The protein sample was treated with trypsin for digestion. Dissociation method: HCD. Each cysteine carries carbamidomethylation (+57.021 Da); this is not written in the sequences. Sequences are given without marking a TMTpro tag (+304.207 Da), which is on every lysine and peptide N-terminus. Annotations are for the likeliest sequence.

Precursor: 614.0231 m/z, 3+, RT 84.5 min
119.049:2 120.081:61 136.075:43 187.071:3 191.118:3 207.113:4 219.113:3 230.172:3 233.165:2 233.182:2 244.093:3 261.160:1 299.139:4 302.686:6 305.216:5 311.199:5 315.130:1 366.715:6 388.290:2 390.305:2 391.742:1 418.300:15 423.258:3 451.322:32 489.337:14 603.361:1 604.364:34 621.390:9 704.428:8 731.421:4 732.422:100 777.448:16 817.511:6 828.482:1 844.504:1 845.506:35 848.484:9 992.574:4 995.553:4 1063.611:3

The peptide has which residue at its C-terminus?
Lysine, symbol K.

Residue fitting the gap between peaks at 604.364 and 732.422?
The spacing of 128.058 matches glutamine (Q), whose residue mass is 128.059.

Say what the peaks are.
451.32: y1 +K | 777.45: y3 +YY | 848.48: y4 +A | 995.55: y5 +F | 418.30: b1 +L | 489.34: b2 +A | 604.36: b3 +D | 732.42: b4 +Q | 845.51: b5 +I | 992.57: b6 +F | 1063.61: b7 +A | 828.48: b5-NH3 | 390.31: a1 | 704.43: a4 | 817.51: a5 | 187.07: int(AD) | 191.12: int(FA-CO) | 219.11: int(FA) | 233.17: int(IF-CO) | 244.09: int(DQ) | 261.16: int(IF) | 315.13: int(ADQ) | 120.08: imm. F | 136.08: imm. Y | 305.22: tag ion

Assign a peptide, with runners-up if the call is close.
LADQIFAYYK (99%)

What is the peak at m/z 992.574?
At m/z 992.574 the ion is b6, which denotes the first 6 residues (LADQIF), charge 1+.